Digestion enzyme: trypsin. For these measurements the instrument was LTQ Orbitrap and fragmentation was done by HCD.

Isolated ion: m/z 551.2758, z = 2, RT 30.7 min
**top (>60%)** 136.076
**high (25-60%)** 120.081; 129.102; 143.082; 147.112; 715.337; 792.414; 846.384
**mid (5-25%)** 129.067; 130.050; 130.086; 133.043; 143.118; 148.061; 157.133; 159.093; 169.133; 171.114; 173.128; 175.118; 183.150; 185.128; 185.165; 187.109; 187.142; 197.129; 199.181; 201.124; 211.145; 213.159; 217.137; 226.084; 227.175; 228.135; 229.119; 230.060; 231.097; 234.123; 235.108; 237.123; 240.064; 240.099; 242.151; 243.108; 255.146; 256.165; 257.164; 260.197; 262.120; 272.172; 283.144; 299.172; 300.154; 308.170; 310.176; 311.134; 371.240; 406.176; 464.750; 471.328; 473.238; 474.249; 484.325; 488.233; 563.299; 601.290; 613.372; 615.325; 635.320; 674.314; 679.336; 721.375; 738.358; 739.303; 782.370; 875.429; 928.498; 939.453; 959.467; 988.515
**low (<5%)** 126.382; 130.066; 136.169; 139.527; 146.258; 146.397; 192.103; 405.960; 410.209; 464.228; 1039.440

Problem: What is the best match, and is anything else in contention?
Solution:
1) AALMNQYYK - 0.99

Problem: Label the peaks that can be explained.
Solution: 129.10 y1-H2O, 130.09 y1-NH3, 136.08 imm(Y), 143.08 b2, 147.11 y1, 256.17 b3, 310.18 y2, 473.24 y3, 601.29 y4, 715.34 y5, 846.38 y6, 959.47 y7